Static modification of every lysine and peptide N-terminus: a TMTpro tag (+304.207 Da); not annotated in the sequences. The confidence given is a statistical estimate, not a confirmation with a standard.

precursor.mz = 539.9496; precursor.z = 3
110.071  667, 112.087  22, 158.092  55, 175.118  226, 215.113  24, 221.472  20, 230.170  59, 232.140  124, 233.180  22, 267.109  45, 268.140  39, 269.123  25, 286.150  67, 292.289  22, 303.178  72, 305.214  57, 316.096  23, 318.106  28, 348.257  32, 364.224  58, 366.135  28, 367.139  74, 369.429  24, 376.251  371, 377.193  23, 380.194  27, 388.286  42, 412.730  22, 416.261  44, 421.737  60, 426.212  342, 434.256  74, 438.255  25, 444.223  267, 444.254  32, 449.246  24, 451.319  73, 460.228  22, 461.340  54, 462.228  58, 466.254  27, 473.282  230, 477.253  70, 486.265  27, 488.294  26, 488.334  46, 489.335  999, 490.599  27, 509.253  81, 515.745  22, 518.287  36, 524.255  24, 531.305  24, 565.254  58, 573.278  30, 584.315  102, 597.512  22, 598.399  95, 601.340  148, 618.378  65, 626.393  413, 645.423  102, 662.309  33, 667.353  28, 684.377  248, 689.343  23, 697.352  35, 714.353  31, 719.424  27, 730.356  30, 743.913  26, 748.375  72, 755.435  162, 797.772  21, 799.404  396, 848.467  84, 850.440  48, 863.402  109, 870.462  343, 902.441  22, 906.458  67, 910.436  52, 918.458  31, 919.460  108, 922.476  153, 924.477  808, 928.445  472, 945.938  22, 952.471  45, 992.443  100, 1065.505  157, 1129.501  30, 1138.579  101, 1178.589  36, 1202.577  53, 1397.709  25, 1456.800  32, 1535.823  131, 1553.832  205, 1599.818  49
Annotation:
175.118  y(1)
303.178  y(2)
416.261  y(3)
473.282  y(4)
601.340  y(5)
748.375  y(6)
863.402  y(7)
992.443  y(8)
1129.501  y(9)
565.254  y(9) 2+
376.251  b(1)
489.335  b(2)
626.393  b(3)
755.435  b(4)
870.462  b(5)
509.253  b(6) 2+
573.278  b(7) 2+
1202.577  b(8)
158.092  y(1)-NH3
286.150  y(2)-NH3
584.315  y(5)-NH3
684.377  y(6)-CH4SO
799.404  y(7)-CH4SO
928.445  y(8)-CH4SO
1065.505  y(9)-CH4SO
1178.589  y(10)-CH4SO
1138.579  b(8)-CH4SO
348.257  a(1)
461.340  a(2)
598.399  a(3)
267.109  int(HE)
380.194  int(LHE)
110.071  immonium H
112.087  immonium R-NH3
305.214  whole tag
Possible identities:
1. ALHEDM(ox)QGLQR 99%
Formula: C61[13C]7H113N19[15N]2O22S; Precursor error: +0.3 ppm; Matched intensity: 59%; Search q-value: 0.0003; Observed mass: 1616.827 Da; Order not shown by the fragments: none

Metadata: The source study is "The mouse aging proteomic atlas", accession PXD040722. Sampled organism(s): Mus musculus. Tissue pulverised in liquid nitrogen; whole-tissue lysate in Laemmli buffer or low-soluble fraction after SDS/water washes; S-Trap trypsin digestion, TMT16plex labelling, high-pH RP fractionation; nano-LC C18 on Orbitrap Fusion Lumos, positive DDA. Enzyme used for proteolysis: trypsin. Note that the instrument was Orbitrap Fusion Lumos.